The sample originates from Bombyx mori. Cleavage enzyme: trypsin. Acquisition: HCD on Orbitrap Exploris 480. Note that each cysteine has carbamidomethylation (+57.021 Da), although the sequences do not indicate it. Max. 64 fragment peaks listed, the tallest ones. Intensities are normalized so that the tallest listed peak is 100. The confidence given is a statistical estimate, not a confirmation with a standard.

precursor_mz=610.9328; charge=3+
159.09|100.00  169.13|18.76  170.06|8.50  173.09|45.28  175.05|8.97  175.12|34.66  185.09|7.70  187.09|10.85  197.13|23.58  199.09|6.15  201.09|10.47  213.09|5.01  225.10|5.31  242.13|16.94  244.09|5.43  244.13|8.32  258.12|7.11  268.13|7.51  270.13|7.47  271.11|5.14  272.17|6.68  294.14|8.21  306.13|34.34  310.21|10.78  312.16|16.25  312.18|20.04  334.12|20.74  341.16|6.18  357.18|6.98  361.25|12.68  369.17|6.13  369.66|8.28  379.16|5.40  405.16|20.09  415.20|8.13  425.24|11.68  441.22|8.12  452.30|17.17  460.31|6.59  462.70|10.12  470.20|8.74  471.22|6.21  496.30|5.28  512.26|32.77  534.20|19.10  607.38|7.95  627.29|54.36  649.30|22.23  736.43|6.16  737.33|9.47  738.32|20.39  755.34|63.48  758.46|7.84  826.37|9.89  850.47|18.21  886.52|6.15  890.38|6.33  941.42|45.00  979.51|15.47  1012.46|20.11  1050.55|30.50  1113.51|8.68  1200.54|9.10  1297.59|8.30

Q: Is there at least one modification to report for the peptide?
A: Yes - oxidation on M1.

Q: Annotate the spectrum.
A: 159.09: immonium W, 173.09: int(TA), 175.12: y1, 185.09: int(PS), 201.09: int(AE), 244.09: int(QD), 258.12: int(WA), 270.13: b2-CH4SO, 306.13: a2, 312.18: y2, 334.12: b2, 341.16: b3-CH4SO, 357.18: int(PSTA), 369.17: y6-H2O²⁺, 369.66: y6-NH3²⁺, 405.16: b3, 441.22: y3, 462.70: y7-NH3²⁺, 470.20: b4-CH4SO, 471.22: y7²⁺, 512.26: y4, 534.20: b4, 627.29: y5, 649.30: y11²⁺, 737.33: y6-H2O, 738.32: y6-NH3, 755.34: y6, 826.37: b8-CH4SO, 890.38: b8, 941.42: y7, 1012.46: y8, 1113.51: y9, 1200.54: y10, 1297.59: y11

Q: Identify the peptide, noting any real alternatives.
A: M(ox)WAEPSTAWQDAEHR
ID confidence: 99%